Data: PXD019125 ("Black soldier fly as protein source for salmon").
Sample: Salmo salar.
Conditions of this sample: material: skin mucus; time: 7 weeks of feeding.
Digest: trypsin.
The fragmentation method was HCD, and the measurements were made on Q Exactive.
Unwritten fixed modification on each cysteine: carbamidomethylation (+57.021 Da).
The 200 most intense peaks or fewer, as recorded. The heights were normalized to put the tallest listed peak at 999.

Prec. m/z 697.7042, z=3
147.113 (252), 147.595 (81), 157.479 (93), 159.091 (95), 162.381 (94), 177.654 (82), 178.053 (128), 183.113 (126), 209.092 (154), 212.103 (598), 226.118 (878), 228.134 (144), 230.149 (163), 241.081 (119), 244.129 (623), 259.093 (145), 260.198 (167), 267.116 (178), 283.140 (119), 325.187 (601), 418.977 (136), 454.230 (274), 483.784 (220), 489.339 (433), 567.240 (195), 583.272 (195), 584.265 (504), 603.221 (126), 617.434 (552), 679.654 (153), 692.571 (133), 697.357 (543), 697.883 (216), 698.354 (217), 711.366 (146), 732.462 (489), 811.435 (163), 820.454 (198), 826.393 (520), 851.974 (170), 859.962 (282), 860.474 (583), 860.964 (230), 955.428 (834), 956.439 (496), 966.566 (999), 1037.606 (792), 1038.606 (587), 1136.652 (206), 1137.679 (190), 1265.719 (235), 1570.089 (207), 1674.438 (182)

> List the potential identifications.
* [Acetyl]-SDKPNLEEVASFDKTKLK, probability 99%

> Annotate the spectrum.
147.113 y1, 212.103 internal PN, 228.134 internal NL, 230.149 internal KT, 241.081 internal EE-H2O, 244.129 internal DK, 259.093 internal EE, 260.198 y2, 325.187 internal PNL, 454.230 internal PNLE, 483.784 y8 2+, 489.339 y4, 567.240 b5-NH3, 583.272 internal PNLEE, 584.265 b5, 617.434 y5, 732.462 y6, 811.435 y14 2+, 826.393 b7, 859.962 y15 2+, 955.428 b8, 956.439 b8 M+1, 966.566 y8, 1037.606 y9, 1038.606 y9 M+1, 1136.652 y10, 1265.719 y11